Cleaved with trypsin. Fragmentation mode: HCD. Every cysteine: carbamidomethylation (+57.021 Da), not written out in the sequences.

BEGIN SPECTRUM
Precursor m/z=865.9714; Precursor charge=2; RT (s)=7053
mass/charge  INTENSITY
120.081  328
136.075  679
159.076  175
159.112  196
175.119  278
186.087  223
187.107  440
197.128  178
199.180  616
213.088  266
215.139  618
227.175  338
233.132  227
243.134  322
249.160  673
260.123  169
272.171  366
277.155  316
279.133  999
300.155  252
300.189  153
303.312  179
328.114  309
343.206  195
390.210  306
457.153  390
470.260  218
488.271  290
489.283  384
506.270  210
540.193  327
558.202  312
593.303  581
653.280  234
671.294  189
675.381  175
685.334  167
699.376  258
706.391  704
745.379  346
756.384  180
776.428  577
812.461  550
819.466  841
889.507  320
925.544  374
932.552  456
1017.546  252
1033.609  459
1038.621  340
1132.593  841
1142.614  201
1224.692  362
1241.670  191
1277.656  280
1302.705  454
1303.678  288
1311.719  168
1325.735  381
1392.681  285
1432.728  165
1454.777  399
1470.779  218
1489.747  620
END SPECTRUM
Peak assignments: 175.119 [y1] | 390.210 [y3] | 489.283 [y4] | 675.381 [y6] | 776.428 [y7] | 889.507 [y8] | 1132.593 [y10] | 1302.705 [y12] | 187.107 [b2] | 300.189 [b3] | 159.112 [a2]
Possible sequences: {"SVLEGIDQLTSVVSQR": "99%"}
Mass error: +4.2 ppm | Bonds covered: 10 of 15 | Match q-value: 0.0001 | Neutral mass: 1729.928 Da | Order not fixed by the main ion series: S1-V2, G5-I6, D7-Q8, S11-V12, S14-Q15